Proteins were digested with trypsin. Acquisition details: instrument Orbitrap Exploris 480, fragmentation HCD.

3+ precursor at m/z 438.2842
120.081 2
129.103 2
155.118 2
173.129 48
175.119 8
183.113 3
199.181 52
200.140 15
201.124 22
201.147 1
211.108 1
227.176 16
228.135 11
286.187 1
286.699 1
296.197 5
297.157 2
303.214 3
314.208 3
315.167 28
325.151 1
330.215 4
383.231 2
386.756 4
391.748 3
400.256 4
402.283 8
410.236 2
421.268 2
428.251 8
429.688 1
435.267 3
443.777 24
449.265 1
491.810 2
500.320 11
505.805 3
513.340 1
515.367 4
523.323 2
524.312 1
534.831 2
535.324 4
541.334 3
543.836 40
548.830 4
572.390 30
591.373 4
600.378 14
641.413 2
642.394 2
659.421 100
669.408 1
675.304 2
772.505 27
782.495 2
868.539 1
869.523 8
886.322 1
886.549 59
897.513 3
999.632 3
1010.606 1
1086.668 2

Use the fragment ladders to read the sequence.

For the precursor at m/z 438.2842 in charge state 3+, the neutral mass is 1311.831 Da.

We read the y series from the C-terminus, starting from water plus a proton (19.018):
y1 175.119: +156.101 = R
y2 303.214: +128.095 = K
y3 402.283: +99.069 = V
y4 515.367: +113.084 = L/I
y5 572.390: +57.023 = G
y6 659.421: +87.031 = S
y7 772.505: +113.084 = L/I
y8 886.549: +114.044 = N
y9 999.632: +113.083 = L/I
y10 1086.668: +87.036 = S
From: last y ion; to: whole peptide (MH+); difference: 226.17 = possibly L/I + L/I

b fragments, read from the N-terminus, starting with one proton (1.007):
b2 227.176: +226.169 = possibly L/I + L/I
b3 314.208: +87.032 = S
b5 541.334: +227.126 = possibly A + R, or L/I + N, or Q + V

These steps get as far as <226.169>SLNLSGLVKR, leaving the gaps open. I and L are not distinguished.

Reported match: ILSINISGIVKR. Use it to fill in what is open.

Gap 226.169 -> IL (226.168)
Total: 1311.824 Da calculated, 1311.831 Da from the precursor.

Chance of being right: 0.99
Peak identities: 175.119: y1 | 303.214: y2 | 402.283: y3 | 515.367: y4 | 572.390: y5 | 286.699: y5++ | 659.421: y6 | 330.215: y6++ | 772.505: y7 | 386.756: y7++ | 886.549: y8 | 443.777: y8++ | 999.632: y9 | 500.320: y9++ | 1086.668: y10 | 543.836: y10++ | 600.378: y11++ | 227.176: b2 | 314.208: b3 | 541.334: b5 | 286.187: y2-NH3 | 641.413: y6-H2O | 642.394: y6-NH3 | 868.539: y8-H2O | 869.523: y8-NH3 | 435.267: y8-NH3++ | 491.810: y9-NH3++ | 534.831: y10-H2O++ | 535.324: y10-NH3++ | 591.373: y11-H2O++ | 296.197: b3-H2O | 523.323: b5-H2O | 524.312: b5-NH3 | 199.181: a2 | 513.340: a5 | 173.129: LS-CO internal | 183.113: LS-H2O internal | 200.140: IN-CO internal | 201.124: LS internal | 228.135: IN internal | 297.157: SIN-H2O internal | 315.167: SIN internal | 428.251: LSIN internal